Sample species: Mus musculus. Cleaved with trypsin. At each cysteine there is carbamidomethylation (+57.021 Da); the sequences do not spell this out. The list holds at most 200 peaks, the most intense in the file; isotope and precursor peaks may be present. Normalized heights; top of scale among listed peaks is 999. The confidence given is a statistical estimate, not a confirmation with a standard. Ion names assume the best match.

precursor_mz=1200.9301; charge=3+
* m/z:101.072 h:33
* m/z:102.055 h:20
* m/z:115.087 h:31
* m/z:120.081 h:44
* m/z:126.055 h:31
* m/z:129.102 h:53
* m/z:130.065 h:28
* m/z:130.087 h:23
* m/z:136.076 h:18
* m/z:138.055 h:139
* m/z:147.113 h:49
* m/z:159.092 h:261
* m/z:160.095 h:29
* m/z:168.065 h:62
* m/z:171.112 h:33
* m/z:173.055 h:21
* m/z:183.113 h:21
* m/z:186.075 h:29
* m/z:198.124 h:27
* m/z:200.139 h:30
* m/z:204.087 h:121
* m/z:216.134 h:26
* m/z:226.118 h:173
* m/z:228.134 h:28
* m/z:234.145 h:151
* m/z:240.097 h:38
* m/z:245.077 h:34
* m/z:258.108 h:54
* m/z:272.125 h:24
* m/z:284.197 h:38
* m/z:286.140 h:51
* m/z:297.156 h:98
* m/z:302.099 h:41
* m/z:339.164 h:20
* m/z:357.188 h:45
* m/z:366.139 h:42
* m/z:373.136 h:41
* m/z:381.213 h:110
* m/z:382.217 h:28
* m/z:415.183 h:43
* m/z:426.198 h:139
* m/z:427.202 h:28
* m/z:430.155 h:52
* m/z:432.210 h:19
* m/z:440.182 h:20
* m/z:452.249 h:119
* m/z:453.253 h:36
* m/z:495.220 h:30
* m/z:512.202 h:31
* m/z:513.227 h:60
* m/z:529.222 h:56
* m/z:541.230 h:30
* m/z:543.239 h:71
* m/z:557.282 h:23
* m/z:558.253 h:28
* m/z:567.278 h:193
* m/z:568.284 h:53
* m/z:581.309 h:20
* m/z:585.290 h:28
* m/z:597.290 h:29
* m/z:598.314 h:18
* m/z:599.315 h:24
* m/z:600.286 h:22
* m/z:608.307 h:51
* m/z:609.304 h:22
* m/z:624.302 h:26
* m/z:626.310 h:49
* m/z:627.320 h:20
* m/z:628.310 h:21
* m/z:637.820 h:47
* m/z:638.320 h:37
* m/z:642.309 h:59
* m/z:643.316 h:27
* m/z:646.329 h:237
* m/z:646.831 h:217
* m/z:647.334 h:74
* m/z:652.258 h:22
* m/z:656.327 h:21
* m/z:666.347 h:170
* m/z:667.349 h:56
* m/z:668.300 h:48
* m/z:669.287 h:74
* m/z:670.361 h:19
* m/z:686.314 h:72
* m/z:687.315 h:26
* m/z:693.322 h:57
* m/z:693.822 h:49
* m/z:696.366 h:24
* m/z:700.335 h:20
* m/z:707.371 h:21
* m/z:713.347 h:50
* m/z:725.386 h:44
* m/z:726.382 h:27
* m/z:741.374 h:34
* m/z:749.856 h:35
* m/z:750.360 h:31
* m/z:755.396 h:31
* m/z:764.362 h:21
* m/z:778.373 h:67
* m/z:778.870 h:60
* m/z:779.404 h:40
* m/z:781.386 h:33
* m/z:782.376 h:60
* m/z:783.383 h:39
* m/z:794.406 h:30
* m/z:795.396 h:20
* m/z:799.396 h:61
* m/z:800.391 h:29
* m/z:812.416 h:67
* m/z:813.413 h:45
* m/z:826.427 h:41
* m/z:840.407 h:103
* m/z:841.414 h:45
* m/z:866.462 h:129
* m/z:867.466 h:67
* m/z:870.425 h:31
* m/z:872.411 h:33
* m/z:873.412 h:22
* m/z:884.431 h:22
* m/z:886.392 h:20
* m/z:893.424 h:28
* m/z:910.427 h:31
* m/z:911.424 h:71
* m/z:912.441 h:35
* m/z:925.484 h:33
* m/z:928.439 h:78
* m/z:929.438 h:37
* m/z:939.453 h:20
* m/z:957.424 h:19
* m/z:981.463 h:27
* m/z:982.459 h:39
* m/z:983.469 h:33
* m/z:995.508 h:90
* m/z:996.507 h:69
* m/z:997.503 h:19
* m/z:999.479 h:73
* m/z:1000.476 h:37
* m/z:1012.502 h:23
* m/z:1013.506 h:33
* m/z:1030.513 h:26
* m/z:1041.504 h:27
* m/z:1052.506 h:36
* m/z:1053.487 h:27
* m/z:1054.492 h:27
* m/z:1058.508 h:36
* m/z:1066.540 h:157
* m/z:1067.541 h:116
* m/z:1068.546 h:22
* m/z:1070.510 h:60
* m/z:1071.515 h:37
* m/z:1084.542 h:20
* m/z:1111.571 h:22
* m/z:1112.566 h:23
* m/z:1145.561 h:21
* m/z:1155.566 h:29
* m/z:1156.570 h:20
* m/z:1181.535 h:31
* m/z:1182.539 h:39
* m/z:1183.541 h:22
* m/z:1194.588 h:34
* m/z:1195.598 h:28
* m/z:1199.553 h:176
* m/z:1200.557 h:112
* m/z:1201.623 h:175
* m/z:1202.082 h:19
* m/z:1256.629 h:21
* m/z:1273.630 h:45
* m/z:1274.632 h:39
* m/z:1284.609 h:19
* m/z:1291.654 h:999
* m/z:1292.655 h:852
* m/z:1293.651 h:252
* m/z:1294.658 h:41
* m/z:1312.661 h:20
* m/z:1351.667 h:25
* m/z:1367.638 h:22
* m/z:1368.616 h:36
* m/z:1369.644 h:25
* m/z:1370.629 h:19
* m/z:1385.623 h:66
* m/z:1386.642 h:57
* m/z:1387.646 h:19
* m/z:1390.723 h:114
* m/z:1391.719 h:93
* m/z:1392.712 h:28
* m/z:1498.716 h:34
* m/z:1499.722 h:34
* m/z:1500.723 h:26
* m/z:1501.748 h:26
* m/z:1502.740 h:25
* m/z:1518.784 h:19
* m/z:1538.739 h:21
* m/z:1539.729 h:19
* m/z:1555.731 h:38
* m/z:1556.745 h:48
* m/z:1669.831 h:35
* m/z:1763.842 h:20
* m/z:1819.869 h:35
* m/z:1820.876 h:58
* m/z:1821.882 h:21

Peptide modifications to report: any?
No, none.

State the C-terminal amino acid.
Lysine, written K.

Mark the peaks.
147.113 (y1 +K); 234.145 (y2 +S); 381.213 (y3 +F); 452.249 (y4 +A); 567.278 (y5 +D); 666.347 (y6 +V); 866.462 (y8 +SI); 995.508 (y9 +E); 1066.540 (y10 +A); 1194.588 (y11 +Q); 1291.654 (y12 +P); 646.329 (y12²⁺); 1390.723 (y13 +V); 1518.784 (y14 +Q); 1819.869 (y17 +GDE); 171.112 (b2 +LG); 228.134 (b3 +G); 558.253 (b6 +DNT); 686.314 (b7 +Q); 799.396 (b8 +L); 928.439 (b9 +E); 999.479 (b10 +A); 1070.510 (b11 +A); 1385.623 (b13 +EW); 1498.716 (b14 +L); 1555.731 (b15 +G); 129.102 (y1-H2O); 130.087 (y1-NH3); 216.134 (y2-H2O); 1273.630 (y12-H2O); 637.820 (y12-NH3²⁺); 1501.748 (y14-NH3); 440.182 (b5-NH3); 541.230 (b6-NH3); 668.300 (b7-H2O); 669.287 (b7-NH3); 781.386 (b8-H2O); 782.376 (b8-NH3); 981.463 (b10-H2O); 1052.506 (b11-H2O); 1053.487 (b11-NH3); 1181.535 (b12-H2O); 1182.539 (b12-NH3); 1367.638 (b13-H2O); 1368.616 (b13-NH3); 200.139 (a3); 173.055 (GD internal); 198.124 (PQ-CO internal); 226.118 (PQ internal); 240.097 (EQ-H2O internal); 245.077 (DE internal); 258.108 (EQ internal); 272.125 (EAA internal); 284.197 (LGL internal); 286.140 (LGD internal); 297.156 (PQA internal); 302.099 (GDE internal); 373.136 (DEQ internal); 415.183 (LGDE internal); 426.198 (PQAE internal); 430.155 (GDEQ internal); 513.227 (PQAES internal); 626.310 (PQAESI internal); 101.072 (immonium Q); 102.055 (immonium E); 120.081 (immonium F); 159.092 (immonium W); 160.095 (immonium W 13C); 382.217 (y3 13C); 427.202 (PQAE internal 13C); 453.253 (y4 13C); 568.284 (y5 13C); 638.320 (y12-NH3²⁺ 13C); 646.831 (y12²⁺ 13C); 647.334 (y12²⁺ 13C2); 667.349 (y6 13C); 687.315 (b7 13C); 783.383 (b8-NH3 13C); 867.466 (y8 13C); 929.438 (b9 13C); 996.507 (y9 13C); 997.503 (y9 13C2); 1000.476 (b10 13C); 1054.492 (b11-NH3 13C); 1067.541 (y10 13C); 1068.546 (y10 13C2); 1071.515 (b11 13C); 1183.541 (b12-NH3 13C); 1195.598 (y11 13C); 1274.632 (y12-H2O 13C); 1292.655 (y12 13C); 1293.651 (y12 13C2); 1294.658 (y12 13C3); 1391.719 (y13 13C); 1392.712 (y13 13C2); 1499.722 (b14 13C); 1500.723 (b14 13C2); 1502.740 (y14-NH3 13C); 1556.745 (b15 13C); 1820.876 (y17 13C); 1821.882 (y17 13C2)

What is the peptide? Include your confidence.
LGGDNTQLEAAEWLGLLGDEQVPQAESIVDAFSK - 0.99

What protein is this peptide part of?
Alpha-aminoadipic semialdehyde synthase, mitochondrial (Aass, Q99K67), residues 787 to 820.

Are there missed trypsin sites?
Zero.

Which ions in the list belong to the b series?
b2, b3, b6, b7, b8, b9, b10, b11, b13, b14 and b15.

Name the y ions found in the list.
y1, y2, y3, y4, y5, y6, y8, y9, y10, y11, y12, y13, y14 and y17.